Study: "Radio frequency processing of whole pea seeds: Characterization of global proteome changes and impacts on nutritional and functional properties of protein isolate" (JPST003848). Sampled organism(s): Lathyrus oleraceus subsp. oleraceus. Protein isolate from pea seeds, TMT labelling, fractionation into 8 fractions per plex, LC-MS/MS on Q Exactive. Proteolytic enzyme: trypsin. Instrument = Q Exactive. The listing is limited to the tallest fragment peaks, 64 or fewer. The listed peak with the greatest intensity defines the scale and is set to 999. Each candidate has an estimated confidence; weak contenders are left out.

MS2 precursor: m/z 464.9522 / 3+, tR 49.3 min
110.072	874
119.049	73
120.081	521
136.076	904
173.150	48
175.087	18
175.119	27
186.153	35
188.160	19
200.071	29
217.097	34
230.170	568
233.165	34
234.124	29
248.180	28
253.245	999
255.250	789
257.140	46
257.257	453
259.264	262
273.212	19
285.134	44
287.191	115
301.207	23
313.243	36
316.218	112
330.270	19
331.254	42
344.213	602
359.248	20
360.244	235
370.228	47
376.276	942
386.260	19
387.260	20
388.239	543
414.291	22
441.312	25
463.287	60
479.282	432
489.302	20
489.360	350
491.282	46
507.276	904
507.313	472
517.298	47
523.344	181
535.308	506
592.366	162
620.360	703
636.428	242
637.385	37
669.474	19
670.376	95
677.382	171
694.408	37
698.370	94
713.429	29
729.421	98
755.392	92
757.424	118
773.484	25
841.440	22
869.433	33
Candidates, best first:
1) (+229.16)-NYLHFIK(+229.16), very high
Mods: a TMT 6/10/11-plex tag on the N-terminus and a TMT 6/10/11-plex tag on K7
Chemical formula: C62[13C]8H107N13[15N]2O14
Monoisotopic mass: 1391.8331 Da
Explained intensity: 56%
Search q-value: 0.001
Measured neutral mass: 1391.835 Da
Marked peaks:
110.072	874 Imm-H
119.049	73 none
120.081	521 Imm-F
136.076	904 Imm-Y
173.150	48 none
175.087	18 none
175.119	27 none
186.153	35 none
188.160	19 none
200.071	29 none
217.097	34 none
230.170	568 cleaved tag
233.165	34 none
234.124	29 none
248.180	28 none
253.245	999 none
255.250	789 none
257.140	46 int(HF-CO)
257.257	453 none
259.264	262 none
273.212	19 none
285.134	44 int(HF)
287.191	115 none
301.207	23 none
313.243	36 none
316.218	112 a1
330.270	19 none
331.254	42 none
344.213	602 b1
359.248	20 y1-NH3
360.244	235 none
370.228	47 none
376.276	942 y1
386.260	19 none
387.260	20 none
388.239	543 none
414.291	22 none
441.312	25 none
463.287	60 none
479.282	432 a2
489.302	20 none
489.360	350 y2
491.282	46 none
507.276	904 b2
507.313	472 none
517.298	47 none
523.344	181 none
535.308	506 none
592.366	162 a3
620.360	703 b3
636.428	242 y3
637.385	37 none
669.474	19 none
670.376	95 none
677.382	171 none
694.408	37 none
698.370	94 none
713.429	29 none
729.421	98 a4
755.392	92 none
757.424	118 b4
773.484	25 y4
841.440	22 none
869.433	33 none